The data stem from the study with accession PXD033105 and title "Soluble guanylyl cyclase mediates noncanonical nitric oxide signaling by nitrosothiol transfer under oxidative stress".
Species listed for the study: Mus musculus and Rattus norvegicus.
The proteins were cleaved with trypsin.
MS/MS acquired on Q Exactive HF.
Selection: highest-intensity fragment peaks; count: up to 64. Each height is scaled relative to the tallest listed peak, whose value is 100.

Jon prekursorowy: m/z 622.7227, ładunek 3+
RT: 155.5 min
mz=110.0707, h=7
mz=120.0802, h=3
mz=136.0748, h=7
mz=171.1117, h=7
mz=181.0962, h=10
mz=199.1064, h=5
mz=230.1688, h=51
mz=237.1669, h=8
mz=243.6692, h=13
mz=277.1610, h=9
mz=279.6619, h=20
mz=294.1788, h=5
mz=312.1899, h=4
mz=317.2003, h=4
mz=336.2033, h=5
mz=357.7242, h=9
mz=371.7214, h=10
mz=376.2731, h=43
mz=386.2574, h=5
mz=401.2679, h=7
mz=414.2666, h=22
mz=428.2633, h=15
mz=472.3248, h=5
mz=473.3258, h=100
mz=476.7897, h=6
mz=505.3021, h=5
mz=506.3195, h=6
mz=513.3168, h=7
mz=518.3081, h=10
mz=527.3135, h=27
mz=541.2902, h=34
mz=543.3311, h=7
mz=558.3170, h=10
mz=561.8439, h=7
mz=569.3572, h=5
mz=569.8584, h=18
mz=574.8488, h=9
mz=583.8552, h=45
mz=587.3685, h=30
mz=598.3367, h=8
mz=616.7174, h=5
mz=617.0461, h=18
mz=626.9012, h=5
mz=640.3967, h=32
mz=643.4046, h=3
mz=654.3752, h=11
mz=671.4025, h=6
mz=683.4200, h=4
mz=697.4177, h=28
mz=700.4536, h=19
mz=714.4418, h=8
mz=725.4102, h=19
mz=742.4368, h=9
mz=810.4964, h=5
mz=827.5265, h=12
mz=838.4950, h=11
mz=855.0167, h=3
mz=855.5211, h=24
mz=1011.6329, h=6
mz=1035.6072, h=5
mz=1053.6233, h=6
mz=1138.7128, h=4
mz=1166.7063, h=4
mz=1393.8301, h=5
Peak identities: 376.2731 -> y1 +K(+229.16); 473.3258 -> y2 +P; 237.1669 -> y2++; 587.3685 -> y3 +N; 700.4536 -> y4 +L; 1011.6329 -> y7 +PTL; 506.3195 -> y7++; 558.3170 -> b3 +(+229.16)-GRD; 279.6619 -> b3++; 671.4025 -> b4 +L; 336.2033 -> b4++; 742.4368 -> b5 +A; 371.7214 -> b5++; 855.5211 -> b6 +L; 428.2633 -> b6++; 476.7897 -> b7++ +P; 1053.6233 -> b8 +T; 527.3135 -> b8++; 1166.7063 -> b9 +L; 583.8552 -> b9++; 640.3967 -> b10++ +L; 1393.8301 -> b11 +N; 697.4177 -> b11++; 569.3572 -> y3-H2O; 683.4200 -> y4-NH3; 541.2902 -> b3-NH3; 654.3752 -> b4-NH3; 725.4102 -> b5-NH3; 838.4950 -> b6-NH3; 1035.6072 -> b8-H2O; 518.3081 -> b8-H2O++; 574.8488 -> b9-H2O++; 643.4046 -> a4; 714.4418 -> a5; 827.5265 -> a6; 1138.7128 -> a9; 616.7174 -> parent-H2O+++; 617.0461 -> parent-NH3+++; 171.1117 -> int. PT-CO; 181.0962 -> int. PT-H2O; 199.1064 -> int. PT; 294.1788 -> int. LPT-H2O; 312.1899 -> int. LPT; 230.1688 -> intact tag
Rank 1: (+229.16)-GRDLALPTLLNPK(+229.16)
Conf.: 0.99
Modified residues: a TMT 6/10/11-plex tag on the N-terminus and a TMT 6/10/11-plex tag on K13
Elemental formula: C79[13C]8H150N20[15N]2O22
Theoretical neutral mass: 1865.1504 Da
Error: -2.2 ppm
Bond coverage: 10 of 12
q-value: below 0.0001
Stretches of unproven order: G1-D3